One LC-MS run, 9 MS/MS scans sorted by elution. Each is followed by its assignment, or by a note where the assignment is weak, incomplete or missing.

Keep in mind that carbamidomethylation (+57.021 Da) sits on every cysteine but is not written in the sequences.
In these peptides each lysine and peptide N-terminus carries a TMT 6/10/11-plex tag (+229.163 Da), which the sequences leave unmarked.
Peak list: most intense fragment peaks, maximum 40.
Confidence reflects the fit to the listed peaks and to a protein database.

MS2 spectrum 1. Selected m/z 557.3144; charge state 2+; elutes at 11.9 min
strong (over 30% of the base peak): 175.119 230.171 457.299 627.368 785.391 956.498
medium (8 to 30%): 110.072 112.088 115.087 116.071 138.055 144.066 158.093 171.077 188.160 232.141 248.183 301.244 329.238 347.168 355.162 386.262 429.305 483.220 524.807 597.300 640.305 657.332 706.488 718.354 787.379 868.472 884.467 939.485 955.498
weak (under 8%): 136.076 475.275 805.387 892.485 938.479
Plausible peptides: {"VGAP(+15.99)GP(+15.99)AGAR": 0.75}
Matched peaks:
112.09  imm R-NH3
158.09  y1-NH3
175.12  y1
230.17  whole tag
301.24  a1
329.24  b1
355.16  internal-AP(+15.99)GP(+15.99)
386.26  b2
429.31  a3
457.30  b3
483.22  internal-P(+15.99)GP(+15.99)AGA
627.37  b5
640.31  y7-NH3
657.33  y7
785.39  y9
868.47  b8

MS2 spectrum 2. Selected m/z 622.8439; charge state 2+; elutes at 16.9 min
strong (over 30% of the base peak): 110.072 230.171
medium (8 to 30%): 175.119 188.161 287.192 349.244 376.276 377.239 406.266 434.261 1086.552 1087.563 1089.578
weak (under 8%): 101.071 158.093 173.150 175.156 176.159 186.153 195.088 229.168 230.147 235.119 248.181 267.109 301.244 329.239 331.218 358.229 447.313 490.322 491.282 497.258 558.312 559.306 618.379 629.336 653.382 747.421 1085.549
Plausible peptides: {"FLQEQGHR at M+1": 0.98}
Elemental formula: C52[13C]4H87N16[15N]O15
Matched peaks:
101.07  imm Q
110.07  imm H
158.09  y1-NH3
175.12  y1
230.17  whole tag
349.24  a1
377.24  b1
490.32  b2
497.26  y4
618.38  b3
747.42  b4

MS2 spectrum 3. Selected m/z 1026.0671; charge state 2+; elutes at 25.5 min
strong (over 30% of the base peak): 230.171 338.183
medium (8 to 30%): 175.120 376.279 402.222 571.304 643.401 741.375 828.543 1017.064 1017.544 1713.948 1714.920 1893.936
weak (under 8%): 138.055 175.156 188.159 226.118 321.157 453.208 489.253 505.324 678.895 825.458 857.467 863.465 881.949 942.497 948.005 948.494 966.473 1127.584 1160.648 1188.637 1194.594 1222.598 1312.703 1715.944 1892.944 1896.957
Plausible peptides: {"GDSPASSKPISIN(+0.98)YR": 0.75}
Matched peaks:
175.12  y1
230.17  whole tag
321.16  y2-NH3
338.18  y2
402.22  b2
453.21  y3
489.25  b3
825.46  y13^2
857.47  b13^2
863.47  y7
1017.06  precursor-H2O^2
1017.54  precursor-NH3^2
1713.95  b13

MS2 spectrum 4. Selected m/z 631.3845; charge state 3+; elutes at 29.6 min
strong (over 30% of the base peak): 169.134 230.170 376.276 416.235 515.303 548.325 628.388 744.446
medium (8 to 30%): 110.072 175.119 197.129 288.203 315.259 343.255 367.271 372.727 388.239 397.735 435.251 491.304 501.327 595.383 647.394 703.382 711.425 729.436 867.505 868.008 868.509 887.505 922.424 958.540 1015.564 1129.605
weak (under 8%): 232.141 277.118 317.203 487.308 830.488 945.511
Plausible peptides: {"SAISDIEVDKK": 0.99}
Elemental formula: C75[13C]12H149N16[15N]3O26
Matched peaks:
230.17  whole tag
317.20  b1
367.27  y2^2
376.28  y1
388.24  b2
501.33  b3
595.38  y6^2
703.38  b5
744.45  y9-NH3^2
945.51  b7

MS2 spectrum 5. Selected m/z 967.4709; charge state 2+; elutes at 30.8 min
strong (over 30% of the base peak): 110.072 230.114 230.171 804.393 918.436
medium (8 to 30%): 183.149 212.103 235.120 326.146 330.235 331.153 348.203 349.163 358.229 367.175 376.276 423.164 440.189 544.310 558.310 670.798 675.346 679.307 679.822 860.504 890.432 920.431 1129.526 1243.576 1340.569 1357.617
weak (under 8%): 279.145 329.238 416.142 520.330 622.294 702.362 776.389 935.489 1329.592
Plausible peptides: {"QWMENPNNNPIHPN": 0.90}
Elemental formula: C81[13C]4H125N24[15N]O25S
Matched peaks:
110.07  imm H
212.10  y2-H2O
230.11  y2
230.17  whole tag
235.12  internal-HP
326.15  internal-NPN
330.24  a1
348.20  internal-PIH
349.16  y3-H2O
358.23  b1
367.18  y3
440.19  internal-NPNN
544.31  b2
675.35  b3
804.39  b4
918.44  b5
1129.53  b7
1243.58  b8
1357.62  b9

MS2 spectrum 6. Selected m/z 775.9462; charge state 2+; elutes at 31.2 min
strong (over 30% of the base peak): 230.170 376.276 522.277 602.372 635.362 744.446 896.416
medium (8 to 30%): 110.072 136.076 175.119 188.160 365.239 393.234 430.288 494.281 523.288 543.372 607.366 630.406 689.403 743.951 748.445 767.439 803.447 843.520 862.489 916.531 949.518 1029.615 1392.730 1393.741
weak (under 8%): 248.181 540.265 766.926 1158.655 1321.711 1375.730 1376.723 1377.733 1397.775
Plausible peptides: {"YEILNSPEK": 0.99}
Elemental formula: C65[13C]8H117N13[15N]2O21
Matched peaks:
136.08  imm Y
230.17  whole tag
365.24  a1
376.28  y1
393.23  b1
494.28  a2
522.28  b2
602.37  y3
607.37  a3
635.36  b3
689.40  y4
748.45  b4
767.44  precursor-NH3^2
803.45  y5
862.49  b5
916.53  y6
949.52  b6
1029.62  y7
1158.66  y8

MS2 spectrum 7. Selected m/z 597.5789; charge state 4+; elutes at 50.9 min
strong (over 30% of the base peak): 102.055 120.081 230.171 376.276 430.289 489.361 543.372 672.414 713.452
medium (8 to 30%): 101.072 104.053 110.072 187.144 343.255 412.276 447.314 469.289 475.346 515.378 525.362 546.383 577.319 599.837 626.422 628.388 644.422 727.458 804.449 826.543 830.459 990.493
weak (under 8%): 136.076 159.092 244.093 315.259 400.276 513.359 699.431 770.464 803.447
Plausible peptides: {"ISIEMN(+0.98)GTLEDQLSHLK": 0.90}
Elemental formula: C98[13C]8H177N23[15N]2O34S
Matched peaks:
101.07  imm Q
102.06  imm E
104.05  imm M
110.07  imm H
230.17  whole tag
244.09  internal-DQ
315.26  a1
343.26  b1
376.28  y1
412.28  b2-H2O
430.29  b2
469.29  y6-NH3^2
489.36  y2
515.38  a3
525.36  b3-H2O
543.37  b3
599.84  y8^2
626.42  y3
644.42  a4
672.41  b4
713.45  y4
826.54  y5

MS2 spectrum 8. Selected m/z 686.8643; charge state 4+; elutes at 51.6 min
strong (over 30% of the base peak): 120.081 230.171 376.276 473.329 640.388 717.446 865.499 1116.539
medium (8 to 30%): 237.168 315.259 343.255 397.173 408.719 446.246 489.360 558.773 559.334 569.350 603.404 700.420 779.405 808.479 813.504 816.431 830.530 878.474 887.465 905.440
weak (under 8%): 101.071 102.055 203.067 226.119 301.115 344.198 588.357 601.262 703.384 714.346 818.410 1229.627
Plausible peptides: {"IPEAPAGPPSDFGLFLSDDDPK at M+1": 0.99}
Elemental formula: C120[13C]8H193N25[15N]2O39
Matched peaks:
102.06  imm E
120.08  imm F
203.07  internal-SD
226.12  internal-PAG
230.17  whole tag
237.17  y2^2
315.26  a1
343.26  b1
376.28  y1
397.17  internal-PPSD
473.33  y2
569.35  b3
588.36  y3
601.26  internal-PPSDFG
640.39  b4
703.38  y4
808.48  b6
818.41  y5
865.50  b7
905.44  y6

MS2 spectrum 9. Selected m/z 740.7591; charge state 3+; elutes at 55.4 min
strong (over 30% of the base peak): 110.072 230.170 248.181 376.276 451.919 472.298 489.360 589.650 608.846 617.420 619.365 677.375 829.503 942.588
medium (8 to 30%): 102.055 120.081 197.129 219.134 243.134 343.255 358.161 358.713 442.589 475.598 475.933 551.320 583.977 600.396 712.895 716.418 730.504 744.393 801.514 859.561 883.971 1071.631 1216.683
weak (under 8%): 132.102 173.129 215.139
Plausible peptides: {"IEFPILEDSSELQLK at M+1": 0.99}
Elemental formula: C96[13C]8H169N19[15N]2O31
Matched peaks:
102.06  imm E
120.08  imm F
215.14  internal-LE-CO
230.17  whole tag
243.13  internal-LE
343.26  b1
358.16  internal-LED
376.28  y1
472.30  b2
489.36  y2
600.40  y3-NH3
617.42  y3
619.37  b3
716.42  b4
730.50  y4
801.51  a5
829.50  b5
942.59  b6
1071.63  b7

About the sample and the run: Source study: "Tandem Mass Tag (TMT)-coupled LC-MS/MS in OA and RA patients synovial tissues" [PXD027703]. Organism of origin: Homo sapiens. Experimental condition: run type: fraction series; material: synovial tissue; mixed groups: rheumatoid arthritis pools and osteoarthritis pools; extract: high pH reversed-phase peptide fraction. Proteins were subjected to digestion with trypsin. Peptides were fragmented with HCD and the spectra were recorded on Q Exactive.